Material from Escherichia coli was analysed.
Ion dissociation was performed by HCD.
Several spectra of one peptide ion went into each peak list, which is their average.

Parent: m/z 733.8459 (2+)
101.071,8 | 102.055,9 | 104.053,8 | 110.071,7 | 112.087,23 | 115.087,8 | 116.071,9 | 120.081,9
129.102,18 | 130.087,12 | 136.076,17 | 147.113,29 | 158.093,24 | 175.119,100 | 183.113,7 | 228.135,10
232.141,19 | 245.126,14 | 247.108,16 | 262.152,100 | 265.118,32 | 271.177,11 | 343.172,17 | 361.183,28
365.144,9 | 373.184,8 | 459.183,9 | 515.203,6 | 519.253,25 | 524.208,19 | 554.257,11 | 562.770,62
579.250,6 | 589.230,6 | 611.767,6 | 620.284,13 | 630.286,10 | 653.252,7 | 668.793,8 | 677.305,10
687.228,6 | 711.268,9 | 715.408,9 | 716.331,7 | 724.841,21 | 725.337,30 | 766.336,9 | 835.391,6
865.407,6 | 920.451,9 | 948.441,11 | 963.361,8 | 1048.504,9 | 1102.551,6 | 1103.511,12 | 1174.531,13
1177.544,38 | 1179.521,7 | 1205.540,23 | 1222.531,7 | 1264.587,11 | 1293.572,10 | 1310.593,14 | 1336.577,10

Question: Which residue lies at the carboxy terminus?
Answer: Arginine, i.e. R.

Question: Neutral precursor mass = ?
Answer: Mass (neutral) 1465.677 Da, computed as (m/z − 1.00728) × 2.

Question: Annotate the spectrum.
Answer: 175.119 y1 +R, 262.152 y2 +S, 519.253 y5 +GAE, 1102.551 y10, 620.284 y11^2+ +D(+21.98), 677.305 y12^2+ +N, 228.135 b2 +IN, 365.144 b3 +D(+21.98), 948.441 b8, 1205.540 b11 +GAE, 158.093 y1-NH3, 245.126 y2-NH3, 373.184 y3-H2O, 630.286 y6-H2O, 1222.531 y11-NH3, 611.767 y11-NH3^2+, 1336.577 y12-NH3, 668.793 y12-NH3^2+, 589.230 b5-H2O, 920.451 a8, 1177.544 a11, 724.841 p-H2O^2+, 725.337 p-NH3^2+, 101.071 Imm-Q, 102.055 Imm-E, 112.087 Imm-R-NH3

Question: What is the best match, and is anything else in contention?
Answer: INDNQVIEGAESR with a sodium ion in place of a proton (+21.982 Da) (unlocalised), probability 0.99

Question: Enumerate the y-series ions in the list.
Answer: y1, y2, y5, y10, y11 and y12.

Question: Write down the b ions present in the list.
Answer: b2, b3, b8 and b11.